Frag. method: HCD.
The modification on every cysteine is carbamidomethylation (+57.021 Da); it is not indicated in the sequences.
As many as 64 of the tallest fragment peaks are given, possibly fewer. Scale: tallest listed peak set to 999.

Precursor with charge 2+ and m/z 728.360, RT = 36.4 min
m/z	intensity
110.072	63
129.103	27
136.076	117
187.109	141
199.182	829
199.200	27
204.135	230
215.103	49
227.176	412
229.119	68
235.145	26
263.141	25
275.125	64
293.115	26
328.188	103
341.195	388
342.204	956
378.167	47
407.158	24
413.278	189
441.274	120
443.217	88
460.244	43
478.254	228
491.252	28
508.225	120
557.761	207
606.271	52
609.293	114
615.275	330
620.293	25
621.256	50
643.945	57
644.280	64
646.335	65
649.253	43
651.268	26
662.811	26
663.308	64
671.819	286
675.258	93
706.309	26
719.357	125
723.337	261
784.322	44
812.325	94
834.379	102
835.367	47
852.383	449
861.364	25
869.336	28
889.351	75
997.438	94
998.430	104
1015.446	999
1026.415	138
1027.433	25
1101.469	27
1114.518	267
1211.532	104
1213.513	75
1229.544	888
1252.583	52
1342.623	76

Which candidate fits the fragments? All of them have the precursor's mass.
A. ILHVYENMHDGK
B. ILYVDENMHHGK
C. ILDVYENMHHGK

(C)

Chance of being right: 0.99
Fragment ions: {"Imm-H": 110.072, "y1-H2O": 129.103, "Imm-Y": 136.076, "y2-NH3": 187.109, "a2": 199.182, "y2": 204.135, "internal-DV": 215.103, "b2": 227.176, "internal-LD": 229.119, "internal-VY-CO": 235.145, "internal-VY": 263.141, "internal-HH": 275.125, "internal-YE": 293.115, "internal-LDV": 328.188, "y3": 341.195, "b3": 342.204, "internal-DVY": 378.167, "internal-YEN": 407.158, "a4": 413.278, "b4": 441.274, "y4-H2O": 460.244, "y4": 478.254, "internal-LDVY": 491.252, "y8²⁺": 508.225, "y9²⁺": 557.761, "y10-H2O²⁺": 606.271, "y5": 609.293, "y10²⁺": 615.275, "y11-H2O²⁺": 662.811, "y11-NH3²⁺": 663.308, "y11²⁺": 671.819, "y6-NH3": 706.309, "prec-H2O²⁺": 719.357, "y6": 723.337, "y7-H2O": 834.379, "y7": 852.383, "y8-H2O": 997.438, "y8": 1015.446, "y9": 1114.518, "y10-H2O": 1211.532, "y10": 1229.544, "b10": 1252.583, "y11": 1342.623}